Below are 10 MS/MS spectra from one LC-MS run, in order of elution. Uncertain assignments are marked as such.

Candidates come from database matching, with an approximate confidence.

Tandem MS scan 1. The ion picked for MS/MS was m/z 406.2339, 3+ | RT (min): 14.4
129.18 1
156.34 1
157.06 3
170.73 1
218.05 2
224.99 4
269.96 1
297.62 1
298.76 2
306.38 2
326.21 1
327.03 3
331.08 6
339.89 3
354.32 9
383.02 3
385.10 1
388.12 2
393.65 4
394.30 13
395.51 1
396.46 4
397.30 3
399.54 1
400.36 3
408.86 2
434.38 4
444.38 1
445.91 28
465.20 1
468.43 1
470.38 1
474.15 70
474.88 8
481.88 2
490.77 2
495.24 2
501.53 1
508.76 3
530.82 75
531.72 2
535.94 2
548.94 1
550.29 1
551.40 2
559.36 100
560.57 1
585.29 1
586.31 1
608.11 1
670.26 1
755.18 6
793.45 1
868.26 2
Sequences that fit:
1. VGIGPGKVC[+57.0215]TTK, 99%
PTMs: carbamidomethylation on C9; Error: +12.6 ppm; Bond coverage: 5 of 11; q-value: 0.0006; Source protein: GMP reductase (guaC, A0A2T5IK28); Order not fixed by the main ion series: P5-T11
Annotated peaks: 559.36 -> y11(2+), 530.82 -> y10(2+), 474.15 -> y9(2+), 445.91 -> y8(2+), 354.32 -> y10(3+) or b8(2+), 331.08 -> y3-18, 327.03 -> b4, 400.36 -> prec-18(3+), 157.06 -> b2, 535.94 -> b11(2+)

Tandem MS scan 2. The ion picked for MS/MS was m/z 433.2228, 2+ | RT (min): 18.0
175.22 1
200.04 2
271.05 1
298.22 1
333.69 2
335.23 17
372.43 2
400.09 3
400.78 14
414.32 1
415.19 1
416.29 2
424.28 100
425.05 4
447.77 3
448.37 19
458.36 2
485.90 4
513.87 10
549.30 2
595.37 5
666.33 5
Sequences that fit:
1. QAAFIC[+57.0215]R, 99%
PTMs: carbamidomethylation on C6; Error: +4.0 ppm; Bond coverage: 4 of 6; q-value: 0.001; Source protein: Putative oxidoreductase (C8U37_105106, A0A2T5IN10); Order not fixed by the main ion series: Q1-A2, C6-R7
Annotated peaks: 424.28 -> prec-18(2+), 448.37 -> y3, 335.23 -> y2, 666.33 -> y5, 595.37 -> y4, 400.09 -> b4-18

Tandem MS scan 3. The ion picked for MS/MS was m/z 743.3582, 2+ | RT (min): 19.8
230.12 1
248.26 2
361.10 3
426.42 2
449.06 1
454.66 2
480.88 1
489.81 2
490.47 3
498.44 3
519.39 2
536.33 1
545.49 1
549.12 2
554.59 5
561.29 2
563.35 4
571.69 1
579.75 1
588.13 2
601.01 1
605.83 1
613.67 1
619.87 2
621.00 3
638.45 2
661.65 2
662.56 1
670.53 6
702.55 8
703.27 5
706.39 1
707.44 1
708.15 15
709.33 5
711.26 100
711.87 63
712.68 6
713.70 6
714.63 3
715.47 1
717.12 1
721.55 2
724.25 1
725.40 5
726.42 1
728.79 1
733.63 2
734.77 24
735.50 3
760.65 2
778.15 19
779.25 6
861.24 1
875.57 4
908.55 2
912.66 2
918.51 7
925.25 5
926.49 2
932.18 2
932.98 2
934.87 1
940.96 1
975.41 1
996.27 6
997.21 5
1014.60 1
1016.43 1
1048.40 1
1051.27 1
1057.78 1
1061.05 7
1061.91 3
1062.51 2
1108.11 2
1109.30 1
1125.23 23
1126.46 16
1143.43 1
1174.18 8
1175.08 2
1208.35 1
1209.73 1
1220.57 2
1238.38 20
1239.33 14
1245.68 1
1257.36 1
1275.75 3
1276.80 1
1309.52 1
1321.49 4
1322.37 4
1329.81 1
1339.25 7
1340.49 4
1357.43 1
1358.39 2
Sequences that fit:
1. RNM[+15.9949]TGSDFAEITK, 99%
PTMs: oxidation on M3; Error: +6.0 ppm; Bond coverage: 5 of 12; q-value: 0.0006; Source protein: Large ribosomal subunit protein uL2 (rplB, A0A2T5IPC1); Order not fixed by the main ion series: R1-D7, T12-K13
Annotated peaks: 1125.23 -> b10, 1238.38 -> b11, 778.15 -> b7, 708.15 -> y6, 1239.33 -> b11 13C, 996.27 -> b9, 779.25 -> b7 13C, 709.33 -> y6 13C, 925.25 -> b8, 997.21 -> b9 13C, 1322.37 -> b12-17, 1321.49 -> b12-18, 361.10 -> y3, 561.29 -> y5

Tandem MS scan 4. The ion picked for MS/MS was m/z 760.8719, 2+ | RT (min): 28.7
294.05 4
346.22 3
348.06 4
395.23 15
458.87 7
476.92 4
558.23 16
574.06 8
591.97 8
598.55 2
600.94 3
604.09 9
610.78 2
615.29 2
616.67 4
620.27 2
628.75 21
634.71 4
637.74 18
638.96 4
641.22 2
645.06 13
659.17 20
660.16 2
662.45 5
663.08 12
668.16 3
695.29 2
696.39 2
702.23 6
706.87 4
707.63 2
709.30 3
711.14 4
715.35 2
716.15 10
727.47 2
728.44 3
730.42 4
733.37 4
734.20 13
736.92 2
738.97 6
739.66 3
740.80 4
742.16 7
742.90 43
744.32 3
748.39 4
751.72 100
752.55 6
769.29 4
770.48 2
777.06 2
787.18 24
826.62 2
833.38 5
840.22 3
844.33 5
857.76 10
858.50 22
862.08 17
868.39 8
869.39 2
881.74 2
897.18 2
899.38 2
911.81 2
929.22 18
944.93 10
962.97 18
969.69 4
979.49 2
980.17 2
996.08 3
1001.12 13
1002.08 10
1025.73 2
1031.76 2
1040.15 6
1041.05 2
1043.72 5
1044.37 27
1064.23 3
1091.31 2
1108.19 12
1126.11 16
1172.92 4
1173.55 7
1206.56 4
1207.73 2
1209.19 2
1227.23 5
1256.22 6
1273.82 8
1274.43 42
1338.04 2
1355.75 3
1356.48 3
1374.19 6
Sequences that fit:
1. VFTEDAAQTYTFK, 99%
PTMs: none; Error: +6.4 ppm; Bond coverage: 10 of 12; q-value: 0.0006; Source protein: Dihydrolipoyl dehydrogenase (C8U37_101220, A0A2T5IRC5); Order not fixed by the main ion series: V1-F2, F12-K13
Annotated peaks: 751.72 -> prec-18(2+), 1274.43 -> y11, 1044.37 -> y9, 787.18 -> y6, 858.50 -> y7, 628.75 -> y11-18(2+), 659.17 -> y5, 929.22 -> y8, 637.74 -> y11(2+), 862.08 -> b8, 558.23 -> y4, 1126.11 -> b10, 395.23 -> y3, 645.06 -> b6-18, 734.20 -> b7, 1108.19 -> b10-18, 663.08 -> b6, 716.15 -> b7-18, 591.97 -> b5, 574.06 -> b5-18, 844.33 -> b8-18, 769.29 -> y6-18, 348.06 -> b3, 294.05 -> y2, 840.22 -> y7-18, 1356.48 -> b12-18, 641.22 -> y5-18, 770.48 -> y6-18 13C, 660.16 -> y5 13C

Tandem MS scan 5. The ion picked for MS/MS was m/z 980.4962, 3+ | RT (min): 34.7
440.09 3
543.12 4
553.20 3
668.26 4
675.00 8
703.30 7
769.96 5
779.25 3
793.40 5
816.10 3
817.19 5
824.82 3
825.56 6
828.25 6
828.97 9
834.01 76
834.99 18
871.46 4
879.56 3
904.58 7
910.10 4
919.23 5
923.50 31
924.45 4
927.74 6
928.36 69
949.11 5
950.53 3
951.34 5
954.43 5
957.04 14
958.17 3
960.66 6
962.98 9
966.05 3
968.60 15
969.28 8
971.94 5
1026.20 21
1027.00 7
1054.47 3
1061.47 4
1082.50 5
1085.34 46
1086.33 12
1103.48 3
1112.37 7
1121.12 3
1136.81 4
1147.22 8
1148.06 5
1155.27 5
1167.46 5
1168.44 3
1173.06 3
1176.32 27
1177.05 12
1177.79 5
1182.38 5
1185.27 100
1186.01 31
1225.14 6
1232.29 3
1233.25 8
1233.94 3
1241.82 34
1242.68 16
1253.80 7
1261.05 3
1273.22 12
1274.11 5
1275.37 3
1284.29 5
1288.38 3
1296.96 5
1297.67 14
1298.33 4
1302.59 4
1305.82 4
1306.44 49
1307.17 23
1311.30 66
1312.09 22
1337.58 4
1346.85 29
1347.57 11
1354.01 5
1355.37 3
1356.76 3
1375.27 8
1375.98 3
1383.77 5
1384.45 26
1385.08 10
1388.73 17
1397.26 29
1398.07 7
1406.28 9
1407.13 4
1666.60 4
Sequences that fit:
1. ATGVEIPYTIIDRRPGDVGTC[+57.0215]YADATK, 99%
PTMs: carbamidomethylation on C21; Error: +5.9 ppm; Bond coverage: 11 of 26; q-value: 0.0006; Source protein: UDP-glucose 4-epimerase (C8U37_102143, A0A2T5IQG9); Order not fixed by the main ion series: G3-V4, P7-D12, P15-D17, V18-A23, A25-T26
Annotated peaks: 1185.27 -> y21(2+), 834.01 -> y15(2+), 928.36 -> b17(2+), 1311.30 -> b24(2+), 1306.44 -> y23(2+), 1085.34 -> y10, 1241.82 -> y22(2+), 923.50 -> y25(3+), 1397.26 -> b26(2+), 1346.85 -> b25(2+) or y24-18(2+), 1176.32 -> y21-18(2+), 1384.45 -> y25(2+), 968.60 -> b18-18(2+) or y9-18, 957.04 -> y26(3+), 1086.33 -> y10 13C, 1375.27 -> y25-18(2+), 1253.80 -> b23(2+), 793.40 -> b14(2+)

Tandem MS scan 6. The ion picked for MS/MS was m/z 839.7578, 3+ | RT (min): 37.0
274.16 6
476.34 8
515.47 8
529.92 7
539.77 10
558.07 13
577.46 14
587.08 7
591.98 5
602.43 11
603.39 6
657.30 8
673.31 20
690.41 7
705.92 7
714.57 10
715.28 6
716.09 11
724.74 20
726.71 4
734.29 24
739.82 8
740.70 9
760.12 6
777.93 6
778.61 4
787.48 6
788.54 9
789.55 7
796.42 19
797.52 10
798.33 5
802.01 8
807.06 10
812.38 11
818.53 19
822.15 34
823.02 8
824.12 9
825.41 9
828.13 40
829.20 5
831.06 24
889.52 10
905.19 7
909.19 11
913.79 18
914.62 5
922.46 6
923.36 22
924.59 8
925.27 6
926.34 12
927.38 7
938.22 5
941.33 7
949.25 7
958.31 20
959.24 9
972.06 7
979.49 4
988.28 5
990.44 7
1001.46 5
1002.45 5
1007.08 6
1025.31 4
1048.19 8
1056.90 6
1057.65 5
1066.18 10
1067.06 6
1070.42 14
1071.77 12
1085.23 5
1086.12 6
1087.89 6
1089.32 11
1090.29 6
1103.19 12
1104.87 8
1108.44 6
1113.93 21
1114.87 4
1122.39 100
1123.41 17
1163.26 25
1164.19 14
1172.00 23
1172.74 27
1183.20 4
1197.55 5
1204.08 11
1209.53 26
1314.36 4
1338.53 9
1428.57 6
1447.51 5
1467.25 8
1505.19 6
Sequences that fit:
1. QLVKTVAWYDNEM[+15.9949]SYASQLVR, 99%
PTMs: oxidation on M13; Error: +5.8 ppm; Bond coverage: 11 of 20; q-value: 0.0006; Source protein: Glyceraldehyde-3-phosphate dehydrogenase (C8U37_105161, A0A2T5IN64); Order not fixed by the main ion series: Q1-A7, N11-E12, S14-Y15, S17-Q18
Annotated peaks: 1122.39 -> b19(2+), 1172.00 -> b20(2+), 923.36 -> y8, 673.31 -> y6, 958.31 -> b16(2+), 724.74 -> b12(2+), 796.42 -> y13(2+), 913.79 -> b15-18(2+), 1070.42 -> y9, 926.34 -> b8, 602.43 -> y5, 1089.32 -> y18(2+) or b9, 889.52 -> y14(2+), 1066.18 -> b18(2+), 657.30 -> y11(2+), 927.38 -> b8 13C, 1428.57 -> y12, 274.16 -> y2, 603.39 -> y5 13C, 1447.51 -> b12

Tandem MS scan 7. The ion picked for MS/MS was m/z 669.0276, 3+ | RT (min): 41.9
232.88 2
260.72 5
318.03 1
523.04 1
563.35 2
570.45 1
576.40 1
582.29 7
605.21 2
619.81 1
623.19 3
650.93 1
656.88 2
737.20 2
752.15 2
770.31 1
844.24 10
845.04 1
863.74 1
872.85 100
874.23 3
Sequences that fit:
1. FIGPSSTIIDLMGNKANAR, 60%
2. something else, 40%
Annotated peaks: 872.85 -> y17(2+), 844.24 -> y16(2+) or y8-17, 582.29 -> y17(3+), 563.35 -> y16(3+)

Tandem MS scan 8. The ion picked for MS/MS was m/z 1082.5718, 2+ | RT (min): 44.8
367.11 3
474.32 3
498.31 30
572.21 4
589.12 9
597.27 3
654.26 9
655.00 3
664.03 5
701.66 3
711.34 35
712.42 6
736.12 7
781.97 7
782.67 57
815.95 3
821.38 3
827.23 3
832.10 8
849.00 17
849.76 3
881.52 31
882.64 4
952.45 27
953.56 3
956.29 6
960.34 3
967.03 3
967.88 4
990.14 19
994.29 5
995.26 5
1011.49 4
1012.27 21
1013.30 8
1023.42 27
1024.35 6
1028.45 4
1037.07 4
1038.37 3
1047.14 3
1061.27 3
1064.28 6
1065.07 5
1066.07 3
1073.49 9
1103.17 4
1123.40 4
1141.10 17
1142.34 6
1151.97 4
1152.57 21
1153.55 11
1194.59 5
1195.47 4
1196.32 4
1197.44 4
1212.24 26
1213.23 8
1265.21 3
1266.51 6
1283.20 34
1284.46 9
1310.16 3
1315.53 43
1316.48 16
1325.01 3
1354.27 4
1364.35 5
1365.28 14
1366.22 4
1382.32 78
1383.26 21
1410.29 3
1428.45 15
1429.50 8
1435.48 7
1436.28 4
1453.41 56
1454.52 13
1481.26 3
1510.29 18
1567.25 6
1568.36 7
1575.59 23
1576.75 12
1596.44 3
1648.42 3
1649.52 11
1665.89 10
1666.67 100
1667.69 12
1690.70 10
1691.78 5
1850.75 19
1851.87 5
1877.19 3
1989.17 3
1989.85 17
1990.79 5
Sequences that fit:
1. ANKC[+57.0215]DFLYEAAVAGGVPILR, 99%
PTMs: carbamidomethylation on C4; Error: +6.6 ppm; Bond coverage: 16 of 19; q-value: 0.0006; Source protein: Homoserine dehydrogenase (C8U37_10196, A0A2T5IR10); Order not fixed by the main ion series: A1-N2, P17-L19
Annotated peaks: 1666.67 -> b16, 1382.32 -> b12, 782.67 -> y8, 1453.41 -> b13, 1315.53 -> y13, 711.34 -> y7, 1283.20 -> b11, 881.52 -> y9, 498.31 -> y4, 1023.42 -> y11, 952.45 -> y10, 1212.24 -> b10, 1575.59 -> y15, 1012.27 -> b8, 1152.57 -> y12, 1383.26 -> b12 13C, 1850.75 -> y17, 990.14 -> y18(2+), 1510.29 -> b14, 1141.10 -> b9, 849.00 -> b7, 1989.85 -> b19, 1316.48 -> y13 13C, 1428.45 -> y14, 1365.28 -> b12-17, 1454.52 -> b13 13C, 1576.75 -> y15 13C, 1667.69 -> b16 13C, 1649.52 -> b16-17, 1153.55 -> y12 13C, 1690.70 -> y16, 654.26 -> y6, 1073.49 -> prec-18(2+), 589.12 -> b5, 1429.50 -> y14 13C, 1013.30 -> b8 13C, 832.10 -> b7-17, 1213.23 -> b10 13C, 736.12 -> b6, 1435.48 -> b13-18, 1024.35 -> y11 13C, 712.42 -> y7 13C, 1364.35 -> b12-18, 1990.79 -> b19 13C, 995.26 -> b8-17, 1851.87 -> y17 13C, 994.29 -> b8-18, 1691.78 -> y16 13C, 1366.22 -> b12-17 13C, 1123.40 -> b9-18, 572.21 -> b5-17, 882.64 -> y9 13C, 953.56 -> y10 13C, 597.27 -> y5

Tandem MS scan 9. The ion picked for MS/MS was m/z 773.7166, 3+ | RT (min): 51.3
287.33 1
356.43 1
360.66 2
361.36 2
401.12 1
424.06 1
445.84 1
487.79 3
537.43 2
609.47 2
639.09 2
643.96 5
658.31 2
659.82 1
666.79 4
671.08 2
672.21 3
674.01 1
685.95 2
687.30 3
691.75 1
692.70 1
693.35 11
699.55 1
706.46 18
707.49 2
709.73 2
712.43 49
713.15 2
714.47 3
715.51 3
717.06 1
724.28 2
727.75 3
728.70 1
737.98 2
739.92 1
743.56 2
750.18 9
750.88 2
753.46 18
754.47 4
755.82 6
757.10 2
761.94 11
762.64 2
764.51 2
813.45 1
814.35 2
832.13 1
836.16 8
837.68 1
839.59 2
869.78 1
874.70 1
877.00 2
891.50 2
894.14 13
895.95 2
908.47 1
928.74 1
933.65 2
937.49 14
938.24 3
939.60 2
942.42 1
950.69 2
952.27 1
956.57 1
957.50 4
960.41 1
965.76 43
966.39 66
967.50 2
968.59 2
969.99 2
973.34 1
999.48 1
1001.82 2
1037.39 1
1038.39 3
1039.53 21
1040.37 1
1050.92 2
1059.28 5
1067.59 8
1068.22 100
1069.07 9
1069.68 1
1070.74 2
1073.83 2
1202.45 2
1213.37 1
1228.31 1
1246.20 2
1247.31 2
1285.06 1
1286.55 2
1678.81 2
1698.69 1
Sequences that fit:
1. ALGFGSDDQILEIFGDHESLR, 99%
PTMs: none; Error: +4.3 ppm; Bond coverage: 8 of 20; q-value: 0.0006; Source protein: DNA-directed RNA polymerase subunit beta (rpoB, A0A2T5IJE2); Order not fixed by the main ion series: D7-Q9, L11-R21
Annotated peaks: 1068.22 -> y19(2+), 966.39 -> y17(2+), 712.43 -> y19(3+), 1039.53 -> y18(2+), 937.49 -> y16(2+), 894.14 -> y15(2+), 693.35 -> y18(3+), 750.18 -> y20(3+), 658.31 -> y11(2+), 891.50 -> b9

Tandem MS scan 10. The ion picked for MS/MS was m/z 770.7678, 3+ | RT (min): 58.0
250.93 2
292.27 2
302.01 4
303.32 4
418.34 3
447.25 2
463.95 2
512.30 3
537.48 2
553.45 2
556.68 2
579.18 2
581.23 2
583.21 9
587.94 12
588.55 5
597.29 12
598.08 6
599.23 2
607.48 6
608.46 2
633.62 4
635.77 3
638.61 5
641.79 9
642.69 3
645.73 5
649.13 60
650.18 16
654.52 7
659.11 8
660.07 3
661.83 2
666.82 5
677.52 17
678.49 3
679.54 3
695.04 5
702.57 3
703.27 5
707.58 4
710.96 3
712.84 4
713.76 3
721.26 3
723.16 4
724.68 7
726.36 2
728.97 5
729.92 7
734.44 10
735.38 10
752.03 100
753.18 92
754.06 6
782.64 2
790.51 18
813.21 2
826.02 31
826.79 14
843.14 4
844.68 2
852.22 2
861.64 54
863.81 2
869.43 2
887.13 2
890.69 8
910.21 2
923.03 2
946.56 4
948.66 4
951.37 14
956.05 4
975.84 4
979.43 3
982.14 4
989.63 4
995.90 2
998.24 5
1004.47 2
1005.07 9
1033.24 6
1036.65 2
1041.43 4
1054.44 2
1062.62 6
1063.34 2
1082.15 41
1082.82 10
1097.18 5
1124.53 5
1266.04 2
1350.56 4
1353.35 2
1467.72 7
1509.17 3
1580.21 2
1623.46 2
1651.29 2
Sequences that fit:
1. SVDPAANPYLALAALLAAGLDGVK, 90%
PTMs: none; Error: +8.0 ppm; Bond coverage: 9 of 23; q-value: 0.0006; Source protein: Glutamine synthetase (C8U37_111101, A0A2T5IJL2); Order not fixed by the main ion series: S1-D3, P4-P8, Y9-L10, A11-A14, G19-V23
Annotated peaks: 752.03 -> b8, 861.64 -> b18(2+), 826.02 -> b17(2+), 790.51 -> b16(2+), 677.52 -> b14(2+), 587.94 -> y6, 1082.82 -> b23(2+), 734.44 -> b15(2+), 1005.07 -> y21(2+), 641.79 -> y14(2+), 659.11 -> y7, 843.14 -> y9, 302.01 -> b3, 660.07 -> y7 13C

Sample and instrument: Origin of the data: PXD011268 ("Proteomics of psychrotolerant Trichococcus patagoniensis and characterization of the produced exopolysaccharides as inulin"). Source species: Trichococcus patagoniensis. Recorded for this sample: strain: DSM 18806T; material: cells; treatment: growth at 0 °C; extract: French press lysate, in-gel tryptic digest; fraction: gel slice c. Digestion protease: trypsin. Fragmentation was carried out by CID, with LTQ Orbitrap as the instrument. Expect fragment mass errors of up to 0.5 m/z.